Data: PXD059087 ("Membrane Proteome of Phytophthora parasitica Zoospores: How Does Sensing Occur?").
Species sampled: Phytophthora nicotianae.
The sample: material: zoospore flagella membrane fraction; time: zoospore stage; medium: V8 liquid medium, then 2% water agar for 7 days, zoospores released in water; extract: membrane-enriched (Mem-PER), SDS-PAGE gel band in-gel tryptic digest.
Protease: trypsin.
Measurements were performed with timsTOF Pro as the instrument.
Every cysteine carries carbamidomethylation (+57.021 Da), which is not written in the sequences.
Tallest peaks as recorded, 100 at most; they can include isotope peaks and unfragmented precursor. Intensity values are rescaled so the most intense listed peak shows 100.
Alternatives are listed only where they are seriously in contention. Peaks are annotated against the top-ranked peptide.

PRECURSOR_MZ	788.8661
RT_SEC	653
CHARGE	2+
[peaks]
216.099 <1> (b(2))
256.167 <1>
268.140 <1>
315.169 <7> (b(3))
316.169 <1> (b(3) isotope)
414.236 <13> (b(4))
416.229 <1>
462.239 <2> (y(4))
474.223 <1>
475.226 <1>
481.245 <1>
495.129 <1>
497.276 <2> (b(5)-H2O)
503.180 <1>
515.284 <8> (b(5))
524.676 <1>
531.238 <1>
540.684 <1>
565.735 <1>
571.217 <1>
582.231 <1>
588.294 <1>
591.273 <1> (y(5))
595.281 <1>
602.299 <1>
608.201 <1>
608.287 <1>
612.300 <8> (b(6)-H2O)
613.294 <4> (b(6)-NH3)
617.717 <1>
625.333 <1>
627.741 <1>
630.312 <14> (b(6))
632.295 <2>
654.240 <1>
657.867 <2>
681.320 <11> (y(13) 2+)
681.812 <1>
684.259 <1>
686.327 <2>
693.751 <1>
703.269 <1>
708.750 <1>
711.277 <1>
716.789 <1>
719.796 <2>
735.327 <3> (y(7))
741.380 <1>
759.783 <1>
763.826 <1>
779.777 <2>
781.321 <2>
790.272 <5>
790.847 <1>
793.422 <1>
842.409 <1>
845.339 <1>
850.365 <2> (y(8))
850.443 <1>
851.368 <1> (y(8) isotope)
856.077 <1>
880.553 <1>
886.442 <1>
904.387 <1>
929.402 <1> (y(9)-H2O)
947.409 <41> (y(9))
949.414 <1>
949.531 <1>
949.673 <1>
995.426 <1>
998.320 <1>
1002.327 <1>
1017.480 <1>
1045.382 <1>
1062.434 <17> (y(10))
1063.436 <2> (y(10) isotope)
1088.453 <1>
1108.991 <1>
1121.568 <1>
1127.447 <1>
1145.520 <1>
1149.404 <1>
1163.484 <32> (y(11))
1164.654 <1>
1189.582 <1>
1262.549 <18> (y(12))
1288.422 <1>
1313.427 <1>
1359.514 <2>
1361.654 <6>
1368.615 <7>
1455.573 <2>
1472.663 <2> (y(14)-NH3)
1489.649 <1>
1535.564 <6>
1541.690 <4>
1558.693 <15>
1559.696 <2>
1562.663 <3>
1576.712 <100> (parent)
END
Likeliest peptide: SQVVTDPDGSEDTAR (confidence 0.99)
Modified residues: none; Molecular formula: C62H101N19O29; Precursor mass error: +10.4 ppm; Share of listed intensity explained: 72%; Neutral mass: 1575.718 Da